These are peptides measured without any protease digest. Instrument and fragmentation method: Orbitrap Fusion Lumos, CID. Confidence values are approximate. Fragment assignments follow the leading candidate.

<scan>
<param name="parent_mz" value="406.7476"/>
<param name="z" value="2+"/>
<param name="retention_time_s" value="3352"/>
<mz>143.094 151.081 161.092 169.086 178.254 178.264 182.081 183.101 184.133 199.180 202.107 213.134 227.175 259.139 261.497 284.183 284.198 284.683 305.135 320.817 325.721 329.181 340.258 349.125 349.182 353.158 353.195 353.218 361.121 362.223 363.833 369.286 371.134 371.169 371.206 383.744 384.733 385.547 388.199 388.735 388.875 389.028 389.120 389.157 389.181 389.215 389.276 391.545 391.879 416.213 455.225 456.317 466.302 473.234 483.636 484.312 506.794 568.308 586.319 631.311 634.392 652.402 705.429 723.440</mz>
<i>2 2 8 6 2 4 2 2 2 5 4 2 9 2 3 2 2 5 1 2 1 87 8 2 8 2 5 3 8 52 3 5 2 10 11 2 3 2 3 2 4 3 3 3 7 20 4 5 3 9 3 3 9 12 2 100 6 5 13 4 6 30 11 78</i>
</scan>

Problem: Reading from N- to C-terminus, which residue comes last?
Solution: The residue is alanine (A).

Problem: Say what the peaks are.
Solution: y2+ (161.092) | y4+ (329.181) | y5+ (416.213) | y6+ (473.234) | y7+ (586.319) | b2+ (227.175) | b3+ (340.258) | b5+ (484.312) | b7+ (652.402) | b8+ (723.440) | y6-H2O+ (455.225) | y7-H2O+ (568.308) | b5-H2O+ (466.302) | b7-H2O+ (634.392) | b8-H2O+ (705.429) | a2+ (199.180) | a5+ (456.317) | int LLG (284.198)

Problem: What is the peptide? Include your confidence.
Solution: LLLGSPAAA (prob. 99%)

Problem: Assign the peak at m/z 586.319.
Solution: Assignment for m/z 586.319: y7+, i.e. the last 7 residues (LGSPAAA), charge 1+.